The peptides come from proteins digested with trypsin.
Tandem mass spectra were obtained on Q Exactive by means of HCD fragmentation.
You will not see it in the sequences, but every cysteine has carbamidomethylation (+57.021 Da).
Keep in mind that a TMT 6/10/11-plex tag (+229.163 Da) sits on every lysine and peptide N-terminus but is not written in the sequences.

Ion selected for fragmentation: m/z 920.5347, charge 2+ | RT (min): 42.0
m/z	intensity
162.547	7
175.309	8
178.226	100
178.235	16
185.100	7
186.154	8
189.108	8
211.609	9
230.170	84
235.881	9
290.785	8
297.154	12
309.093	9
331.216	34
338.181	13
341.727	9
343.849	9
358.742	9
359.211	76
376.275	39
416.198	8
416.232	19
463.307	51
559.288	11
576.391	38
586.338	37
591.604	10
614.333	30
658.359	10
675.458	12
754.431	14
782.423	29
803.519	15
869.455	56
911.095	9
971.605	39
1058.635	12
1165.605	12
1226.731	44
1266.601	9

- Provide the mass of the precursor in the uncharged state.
  The expression (m/z − 1.00728) × 2 evaluates to 1839.055 Da.

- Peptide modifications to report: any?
  None to report.

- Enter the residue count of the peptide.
  Peptide length = 14 residues.

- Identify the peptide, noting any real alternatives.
  EGPTPASPAQVLSK 0.99

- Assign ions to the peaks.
  cleaved tag = 230.170, int(PAQ) = 297.154, a1+ = 331.216, b1+ = 359.211, y1+ = 376.275, b2+ = 416.232, y2+ = 463.307, y3+ = 576.391, a4+ = 586.338, b4+ = 614.333, y4+ = 675.458, a6+ = 754.431, b6+ = 782.423, y5+ = 803.519, b7+ = 869.455, y7+ = 971.605, y8+ = 1058.635, b10+ = 1165.605, y10+ = 1226.731

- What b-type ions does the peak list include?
  b1, b2, b4, b6, b7 and b10.

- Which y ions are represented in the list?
  y1, y2, y3, y4, y5, y7, y8 and y10.

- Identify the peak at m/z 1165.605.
  The peak at m/z 1165.605 is the ion b10+, which here means the first 10 residues (EGPTPASPAQ), charge 1+.